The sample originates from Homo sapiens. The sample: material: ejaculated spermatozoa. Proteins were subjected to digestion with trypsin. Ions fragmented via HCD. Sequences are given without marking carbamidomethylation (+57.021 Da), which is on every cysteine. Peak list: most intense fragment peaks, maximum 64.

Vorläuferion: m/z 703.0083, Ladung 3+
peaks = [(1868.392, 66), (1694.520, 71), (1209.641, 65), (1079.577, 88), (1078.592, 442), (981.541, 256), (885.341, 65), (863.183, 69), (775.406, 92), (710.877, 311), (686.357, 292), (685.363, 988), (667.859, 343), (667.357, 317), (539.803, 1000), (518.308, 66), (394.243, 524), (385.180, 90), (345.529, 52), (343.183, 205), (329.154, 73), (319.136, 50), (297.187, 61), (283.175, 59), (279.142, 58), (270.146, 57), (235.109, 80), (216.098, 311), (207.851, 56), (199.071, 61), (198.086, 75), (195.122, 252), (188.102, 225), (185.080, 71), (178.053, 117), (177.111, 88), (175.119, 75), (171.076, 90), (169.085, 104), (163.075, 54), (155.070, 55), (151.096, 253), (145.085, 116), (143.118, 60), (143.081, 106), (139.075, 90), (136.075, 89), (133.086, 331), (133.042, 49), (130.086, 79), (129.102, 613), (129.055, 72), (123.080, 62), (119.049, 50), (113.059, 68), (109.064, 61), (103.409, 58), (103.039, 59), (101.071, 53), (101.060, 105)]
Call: NTNNNQ[Deamidated]SPSAPPAKPPSTQR
Reliability: low
Competing matches: NTNNN[Deamidated]QSPSAPPAKPPSTQR, very low; NTNN[Deamidated]NQSPSAPPAKPPSTQR, very low; NTN[Deamidated]NNQSPSAPPAKPPSTQR, very low
The doubt is over which residue is modified.
Organism: Homo sapiens
Neutral mass: 2106.003 Da
Annotated peaks, taking the likeliest candidate: [(101.07, "immonium Q"), (175.12, "y1"), (188.10, "a2"), (198.09, "b2-18"), (199.07, "b2-17"), (216.10, "b2"), (343.18, "y6^2"), (394.24, "int PPAK"), (539.80, "y10^2"), (667.36, "y13^2"), (667.86, "y13^2 13C"), (685.36, "y6"), (710.88, "y14^2"), (775.41, "y15^2"), (981.54, "y9"), (1078.59, "y10")]